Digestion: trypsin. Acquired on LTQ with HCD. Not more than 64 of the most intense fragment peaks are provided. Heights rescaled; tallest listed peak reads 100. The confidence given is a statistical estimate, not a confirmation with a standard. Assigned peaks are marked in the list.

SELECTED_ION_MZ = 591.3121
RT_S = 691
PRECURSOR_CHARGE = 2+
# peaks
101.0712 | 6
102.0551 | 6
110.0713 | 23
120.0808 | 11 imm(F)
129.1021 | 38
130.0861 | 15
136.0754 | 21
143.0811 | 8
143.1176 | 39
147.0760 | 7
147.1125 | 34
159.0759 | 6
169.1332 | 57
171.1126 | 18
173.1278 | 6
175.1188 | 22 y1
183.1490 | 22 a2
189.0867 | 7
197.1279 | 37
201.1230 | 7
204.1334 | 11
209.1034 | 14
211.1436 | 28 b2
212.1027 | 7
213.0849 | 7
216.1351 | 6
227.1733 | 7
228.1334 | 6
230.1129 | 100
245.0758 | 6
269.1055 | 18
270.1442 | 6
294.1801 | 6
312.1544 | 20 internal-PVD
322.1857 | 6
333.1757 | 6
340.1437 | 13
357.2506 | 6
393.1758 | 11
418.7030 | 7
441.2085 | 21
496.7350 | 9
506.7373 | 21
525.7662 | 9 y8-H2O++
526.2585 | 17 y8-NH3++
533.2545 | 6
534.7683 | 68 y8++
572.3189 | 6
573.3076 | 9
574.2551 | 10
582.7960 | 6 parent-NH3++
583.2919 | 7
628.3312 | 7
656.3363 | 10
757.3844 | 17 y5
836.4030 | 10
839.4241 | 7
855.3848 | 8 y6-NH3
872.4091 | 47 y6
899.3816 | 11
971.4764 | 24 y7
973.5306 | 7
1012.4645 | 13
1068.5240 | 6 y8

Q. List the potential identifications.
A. LPVDFFKC[Carbamidomethyl]R, 0.99

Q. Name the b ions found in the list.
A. b2.